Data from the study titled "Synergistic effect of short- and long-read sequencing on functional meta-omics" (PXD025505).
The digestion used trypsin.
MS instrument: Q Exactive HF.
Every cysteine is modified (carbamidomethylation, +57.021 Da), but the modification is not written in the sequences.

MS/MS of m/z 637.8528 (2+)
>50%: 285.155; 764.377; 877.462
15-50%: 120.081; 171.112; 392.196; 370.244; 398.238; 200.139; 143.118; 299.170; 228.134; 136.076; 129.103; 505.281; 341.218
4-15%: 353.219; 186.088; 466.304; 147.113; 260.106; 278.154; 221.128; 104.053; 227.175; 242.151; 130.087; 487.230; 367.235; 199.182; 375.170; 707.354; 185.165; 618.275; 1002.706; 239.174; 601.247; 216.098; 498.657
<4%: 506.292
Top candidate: VANLIGAMLNMK
Match confidence: very high, 99%
Modifications: none | Precursor mass error: +1.9 ppm | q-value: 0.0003 | Measured neutral mass: 1273.691 Da | Order not fixed by the main ion series: V1-A2, A7-M8
Peaks accounted for:
mz,ion
147.113,y1
278.154,y2
392.196,y3
505.281,y4
707.354,y6
764.377,y7
877.462,y8
171.112,b2
285.155,b3
398.238,b4
129.103,y1-H2O
130.087,y1-NH3
375.170,y3-NH3
143.118,a2
370.244,a4
186.088,internal AN
199.182,internal LI-CO
200.139,internal NL-CO
227.175,internal LI
228.134,internal NL
242.151,internal IGA
260.106,internal GAM
299.170,internal ANL
341.218,internal NLI
104.053,M immonium